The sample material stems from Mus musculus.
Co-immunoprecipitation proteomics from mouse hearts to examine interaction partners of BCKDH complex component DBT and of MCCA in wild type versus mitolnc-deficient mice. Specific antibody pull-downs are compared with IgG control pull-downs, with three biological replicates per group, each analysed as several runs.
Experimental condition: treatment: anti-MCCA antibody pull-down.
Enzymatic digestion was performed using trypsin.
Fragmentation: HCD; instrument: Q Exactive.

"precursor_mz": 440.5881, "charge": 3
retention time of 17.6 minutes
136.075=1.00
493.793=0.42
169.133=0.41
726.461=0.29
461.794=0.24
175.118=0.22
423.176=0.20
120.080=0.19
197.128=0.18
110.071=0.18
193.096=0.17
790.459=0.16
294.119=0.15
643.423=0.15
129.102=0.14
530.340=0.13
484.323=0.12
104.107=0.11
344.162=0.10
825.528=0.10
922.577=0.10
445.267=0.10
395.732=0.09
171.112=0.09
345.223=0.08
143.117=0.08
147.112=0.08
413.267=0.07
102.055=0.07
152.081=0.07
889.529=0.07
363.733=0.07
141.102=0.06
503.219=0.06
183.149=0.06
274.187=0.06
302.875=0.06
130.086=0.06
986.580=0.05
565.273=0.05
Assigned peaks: y1 +R at 175.118, y2 +V at 274.187, y3 +A at 345.223, y4 +K[Carbamidomethyl] at 530.340, y5 +I at 643.423, y6 +M[Oxidation] at 790.459, y6(2+) at 395.732, y7 +V at 889.529, y7(2+) at 445.267, y8 +P at 986.580, y8(2+) at 493.793, b2 +IG at 171.112, y6-CH4SO at 726.461, y6-CH4SO(2+) at 363.733, y7-CH4SO at 825.528, y7-CH4SO(2+) at 413.267, y8-CH4SO at 922.577, y8-CH4SO(2+) at 461.794, a2 at 143.117, int(PV-CO) at 169.133, int(PV) at 197.128, int(PVM[Oxidation]) at 344.162, immonium Y at 136.075
Ranking: {"IGYPVM[Oxidation]IK[Carbamidomethyl]AVR": "90%"}
Formula: C60H102N16O15S; Backbone bonds with an ion: 9 of 10; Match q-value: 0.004; Source protein: Methylcrotonoyl-CoA carboxylase subunit alpha, mitochondrial (Mccc1, Q99MR8); Location: 194-204; Taxon: Mus musculus; Observed mass: 1318.742 Da